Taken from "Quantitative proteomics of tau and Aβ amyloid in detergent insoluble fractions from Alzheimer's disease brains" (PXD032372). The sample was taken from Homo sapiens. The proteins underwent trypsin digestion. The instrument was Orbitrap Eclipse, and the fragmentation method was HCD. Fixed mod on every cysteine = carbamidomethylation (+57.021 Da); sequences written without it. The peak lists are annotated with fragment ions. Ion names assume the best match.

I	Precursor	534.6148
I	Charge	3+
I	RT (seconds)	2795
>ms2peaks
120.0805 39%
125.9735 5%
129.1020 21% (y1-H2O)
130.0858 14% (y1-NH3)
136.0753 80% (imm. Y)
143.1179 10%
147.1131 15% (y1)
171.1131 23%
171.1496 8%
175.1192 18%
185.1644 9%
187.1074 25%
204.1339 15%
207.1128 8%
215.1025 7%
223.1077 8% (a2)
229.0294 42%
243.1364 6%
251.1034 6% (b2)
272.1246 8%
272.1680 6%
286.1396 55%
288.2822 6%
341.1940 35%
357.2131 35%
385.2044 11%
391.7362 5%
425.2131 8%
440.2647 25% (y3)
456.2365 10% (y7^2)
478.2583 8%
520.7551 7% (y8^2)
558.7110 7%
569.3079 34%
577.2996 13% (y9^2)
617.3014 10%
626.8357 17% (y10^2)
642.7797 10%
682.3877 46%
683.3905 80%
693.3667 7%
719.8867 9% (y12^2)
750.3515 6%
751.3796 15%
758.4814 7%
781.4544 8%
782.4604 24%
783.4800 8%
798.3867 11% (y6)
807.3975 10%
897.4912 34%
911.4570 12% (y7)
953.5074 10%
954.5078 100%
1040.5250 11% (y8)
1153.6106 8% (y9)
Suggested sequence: YSVVLELNEDHRK
Reliability: 98%
Alternatives: -
Elemental formula: C70H112N20O23
Precursor mass error: +1.0 ppm
Cleavages seen: 9 of 12
Organism: Homo sapiens
Precursor neutral mass: 1600.823 Da
Order taken from the database: N8-D10, H11-R12